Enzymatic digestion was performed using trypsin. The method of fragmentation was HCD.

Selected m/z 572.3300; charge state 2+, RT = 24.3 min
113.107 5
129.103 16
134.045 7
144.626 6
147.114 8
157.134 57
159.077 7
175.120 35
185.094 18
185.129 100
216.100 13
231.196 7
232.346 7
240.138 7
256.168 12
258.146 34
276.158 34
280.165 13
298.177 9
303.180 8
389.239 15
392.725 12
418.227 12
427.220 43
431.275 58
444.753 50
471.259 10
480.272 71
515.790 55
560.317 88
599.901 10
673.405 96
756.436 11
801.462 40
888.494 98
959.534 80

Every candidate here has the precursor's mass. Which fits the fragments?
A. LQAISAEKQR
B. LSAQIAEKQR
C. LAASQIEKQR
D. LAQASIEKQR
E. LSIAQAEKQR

Answer: C (LAASQIEKQR). b and y ions matched in the spectrum: 5 for A, 5 for B, 14 for C, 10 for D and 5 for E.

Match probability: 99%
Annotated peaks:
157.134: a2+
159.077: internal AS
175.120: y1+
185.129: b2+
216.100: internal SQ
240.138: internal EK-H2O
256.168: b3+
258.146: internal EK
303.180: y2+
392.725: y6-NH3++
431.275: y3+
444.753: y7++
471.259: b5+
480.272: y8++
515.790: y9++
560.317: y4+
673.405: y5+
801.462: y6+
888.494: y7+
959.534: y8+